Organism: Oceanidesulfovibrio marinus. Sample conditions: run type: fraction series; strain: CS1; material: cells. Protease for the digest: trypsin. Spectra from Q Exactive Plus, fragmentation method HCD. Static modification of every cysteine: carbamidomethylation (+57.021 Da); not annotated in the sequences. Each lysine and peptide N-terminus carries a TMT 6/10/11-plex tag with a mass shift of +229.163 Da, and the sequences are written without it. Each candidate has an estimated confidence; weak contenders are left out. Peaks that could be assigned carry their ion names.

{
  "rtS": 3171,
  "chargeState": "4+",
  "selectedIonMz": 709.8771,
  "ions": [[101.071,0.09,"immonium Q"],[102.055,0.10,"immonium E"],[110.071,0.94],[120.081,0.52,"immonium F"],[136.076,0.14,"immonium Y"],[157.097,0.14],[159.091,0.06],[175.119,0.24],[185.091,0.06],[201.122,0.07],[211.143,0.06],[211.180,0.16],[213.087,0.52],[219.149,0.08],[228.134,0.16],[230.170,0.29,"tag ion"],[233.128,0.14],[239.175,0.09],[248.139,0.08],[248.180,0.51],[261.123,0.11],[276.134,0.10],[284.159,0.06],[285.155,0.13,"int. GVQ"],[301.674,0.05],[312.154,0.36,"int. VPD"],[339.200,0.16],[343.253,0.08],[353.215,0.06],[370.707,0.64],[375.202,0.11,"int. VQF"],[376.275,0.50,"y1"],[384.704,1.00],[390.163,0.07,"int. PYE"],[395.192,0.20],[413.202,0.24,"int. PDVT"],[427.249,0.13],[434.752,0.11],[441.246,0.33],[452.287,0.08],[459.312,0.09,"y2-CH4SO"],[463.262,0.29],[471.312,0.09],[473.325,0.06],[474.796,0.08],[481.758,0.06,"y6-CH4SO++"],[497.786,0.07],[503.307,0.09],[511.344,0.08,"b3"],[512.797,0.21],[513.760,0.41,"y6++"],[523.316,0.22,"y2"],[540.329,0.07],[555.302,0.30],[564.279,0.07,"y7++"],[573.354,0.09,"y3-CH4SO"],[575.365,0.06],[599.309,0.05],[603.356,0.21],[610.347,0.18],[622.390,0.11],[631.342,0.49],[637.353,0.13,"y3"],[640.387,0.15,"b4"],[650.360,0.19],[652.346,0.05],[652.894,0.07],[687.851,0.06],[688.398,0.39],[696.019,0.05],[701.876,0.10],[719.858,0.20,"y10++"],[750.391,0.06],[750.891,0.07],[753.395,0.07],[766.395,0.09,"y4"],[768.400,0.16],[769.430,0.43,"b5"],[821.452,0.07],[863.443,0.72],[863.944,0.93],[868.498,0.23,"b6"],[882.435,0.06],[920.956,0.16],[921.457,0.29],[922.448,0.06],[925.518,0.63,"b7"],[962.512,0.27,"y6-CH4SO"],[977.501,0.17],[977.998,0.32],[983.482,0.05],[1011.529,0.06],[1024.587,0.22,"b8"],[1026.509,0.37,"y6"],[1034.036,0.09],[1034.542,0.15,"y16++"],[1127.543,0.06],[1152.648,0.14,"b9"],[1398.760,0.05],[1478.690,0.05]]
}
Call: PALEEVGVQFVPDVTPYENM[Oxidation]K
Confidence: 0.99
Modified residues: oxidation on M20 | Calculated mass: 2835.4770 Da | Cleavages seen: 14 of 20 | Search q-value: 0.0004